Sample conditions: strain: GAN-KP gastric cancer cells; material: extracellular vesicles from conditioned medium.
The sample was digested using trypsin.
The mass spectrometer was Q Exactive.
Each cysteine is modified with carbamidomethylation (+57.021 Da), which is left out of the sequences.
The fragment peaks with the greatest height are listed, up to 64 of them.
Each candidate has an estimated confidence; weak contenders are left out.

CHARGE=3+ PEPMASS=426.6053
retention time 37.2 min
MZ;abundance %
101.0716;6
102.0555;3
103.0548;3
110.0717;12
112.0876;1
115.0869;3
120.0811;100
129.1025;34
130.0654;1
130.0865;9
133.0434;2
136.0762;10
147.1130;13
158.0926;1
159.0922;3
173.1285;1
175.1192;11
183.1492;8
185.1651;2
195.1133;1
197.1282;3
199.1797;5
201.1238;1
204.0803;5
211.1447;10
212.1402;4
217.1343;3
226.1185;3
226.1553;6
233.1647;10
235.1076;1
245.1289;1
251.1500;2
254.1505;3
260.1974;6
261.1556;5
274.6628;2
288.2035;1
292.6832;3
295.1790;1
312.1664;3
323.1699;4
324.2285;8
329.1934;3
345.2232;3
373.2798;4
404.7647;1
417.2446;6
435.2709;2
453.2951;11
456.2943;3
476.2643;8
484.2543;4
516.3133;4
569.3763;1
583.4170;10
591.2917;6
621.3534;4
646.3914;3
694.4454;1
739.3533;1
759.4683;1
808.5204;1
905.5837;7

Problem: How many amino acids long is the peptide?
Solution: The peptide has 11 residues.

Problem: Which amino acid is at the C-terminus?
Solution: Lysine (K).

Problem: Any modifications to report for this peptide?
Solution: No modification to report.

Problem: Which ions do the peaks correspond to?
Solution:
  101.0716 immonium Q
  120.0811 immonium F
  129.1025 y1-H2O
  130.0865 y1-NH3
  147.1130 y1
  183.1492 internal-PI-CO
  195.1133 internal-PP
  211.1447 internal-PI
  217.1343 a2
  226.1185 internal-PQ
  226.1553 internal-PK
  245.1289 b2
  260.1974 y2
  323.1699 internal-PPQ
  324.2285 internal-PII
  373.2798 y3
  404.7647 y7++
  453.2951 y8++
  583.4170 y5
  646.3914 internal-PPQPII
  694.4454 y6-NH3
  905.5837 y8

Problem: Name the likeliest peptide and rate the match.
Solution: FPKPPQPIILK, 99%

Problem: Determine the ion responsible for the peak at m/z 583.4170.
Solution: m/z 583.4170 represents y5, namely the last 5 residues (PIILK), charge 1+.